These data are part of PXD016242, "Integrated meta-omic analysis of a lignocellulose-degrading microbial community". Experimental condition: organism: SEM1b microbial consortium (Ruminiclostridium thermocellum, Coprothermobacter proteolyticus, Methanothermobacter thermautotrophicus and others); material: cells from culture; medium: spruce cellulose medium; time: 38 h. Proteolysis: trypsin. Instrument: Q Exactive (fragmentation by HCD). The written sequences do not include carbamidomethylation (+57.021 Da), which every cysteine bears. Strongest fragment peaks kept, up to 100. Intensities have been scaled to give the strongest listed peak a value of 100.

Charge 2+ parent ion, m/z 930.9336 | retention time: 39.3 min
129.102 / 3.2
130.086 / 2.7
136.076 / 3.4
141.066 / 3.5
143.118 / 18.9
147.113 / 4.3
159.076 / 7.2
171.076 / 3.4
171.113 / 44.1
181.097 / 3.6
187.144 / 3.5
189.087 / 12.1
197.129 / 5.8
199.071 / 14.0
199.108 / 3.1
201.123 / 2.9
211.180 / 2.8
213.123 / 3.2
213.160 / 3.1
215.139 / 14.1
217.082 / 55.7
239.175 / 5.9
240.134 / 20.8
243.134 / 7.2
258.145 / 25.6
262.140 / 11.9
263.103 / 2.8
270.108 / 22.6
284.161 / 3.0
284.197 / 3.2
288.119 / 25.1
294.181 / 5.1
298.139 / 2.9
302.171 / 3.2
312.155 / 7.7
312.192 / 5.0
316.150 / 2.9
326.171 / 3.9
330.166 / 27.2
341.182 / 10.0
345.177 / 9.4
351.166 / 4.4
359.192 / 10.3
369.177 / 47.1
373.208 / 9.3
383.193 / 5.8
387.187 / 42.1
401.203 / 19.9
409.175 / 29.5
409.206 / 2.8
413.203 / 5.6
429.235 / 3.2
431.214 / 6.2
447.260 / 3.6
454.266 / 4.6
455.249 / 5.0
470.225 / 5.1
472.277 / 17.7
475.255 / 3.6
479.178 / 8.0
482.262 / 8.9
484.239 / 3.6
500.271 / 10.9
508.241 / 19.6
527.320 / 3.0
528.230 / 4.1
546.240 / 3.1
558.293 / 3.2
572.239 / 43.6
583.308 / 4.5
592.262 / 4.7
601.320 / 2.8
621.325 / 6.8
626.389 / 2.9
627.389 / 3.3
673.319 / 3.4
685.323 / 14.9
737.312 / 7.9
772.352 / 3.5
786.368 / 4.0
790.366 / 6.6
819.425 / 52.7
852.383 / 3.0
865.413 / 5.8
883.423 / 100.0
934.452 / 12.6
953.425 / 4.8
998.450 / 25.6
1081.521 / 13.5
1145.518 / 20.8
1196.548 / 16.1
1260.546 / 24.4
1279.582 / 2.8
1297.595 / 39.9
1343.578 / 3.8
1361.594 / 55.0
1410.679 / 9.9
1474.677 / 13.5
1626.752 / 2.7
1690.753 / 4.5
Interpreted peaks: 147.11 [y1], 262.14 [y2], 409.18 [y3], 572.24 [y4], 685.32 [y5], 786.37 [y6], 883.42 [y7], 998.45 [y8], 1145.52 [y9], 1260.55 [y10], 1361.59 [y11], 1474.68 [y12], 1690.75 [y14], 171.11 [b2], 258.15 [b3], 387.19 [b4], 500.27 [b5], 601.32 [b6], 129.10 [y1-18], 130.09 [y1-17], 345.18 [y3-64], 508.24 [y4-64], 621.33 [y5-64], 819.43 [y7-64], 865.41 [y7-18], 934.45 [y8-64], 1081.52 [y9-64], 1196.55 [y10-64], 1297.60 [y11-64], 1343.58 [y11-18], 1410.68 [y12-64], 1626.75 [y14-64], 240.13 [b3-18], 369.18 [b4-18], 482.26 [b5-18], 583.31 [b6-18], 143.12 [a2], 359.19 [a4], 472.28 [a5], 141.07 [internal-AS-18], 159.08 [internal-AS], 181.10 [internal-PT-18], 187.14 [internal-IT-28], 189.09 [internal-SE-28], 197.13 [internal-IT-18], 199.07 [internal-SE-18], 199.11 [internal-PT], 215.14 [internal-IT], 217.08 [internal-SE], 243.13 [internal-EI], 263.10 [internal-DF], 270.11 [internal-ASE-18], 288.12 [internal-ASE], 294.18 [internal-PTL-18], 312.16 [internal-SEI-18], 312.19 [internal-PTL], 330.17 [internal-SEI], 401.20 [internal-ASEI], 431.21 [internal-SEIT], 475.26 [internal-PTLY], 479.18 [internal-TDFD], 136.08 [Y immonium]
Ranking:
- VASEITDFDPTLYM[Oxidation]DK, firm, 99%
Modifications: oxidation on M14
Molecular formula: C82H125N17O30S
Calculated monoisotopic mass: 1859.8499 Da
Mass error: +1.5 ppm
Share of listed intensity explained: 87%
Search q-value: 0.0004
Protein match: 3-oxoacyl-[acyl-carrier-protein] synthase 2 (fabF, L7VRH8)
Location: 49-64
Neutral mass: 1859.853 Da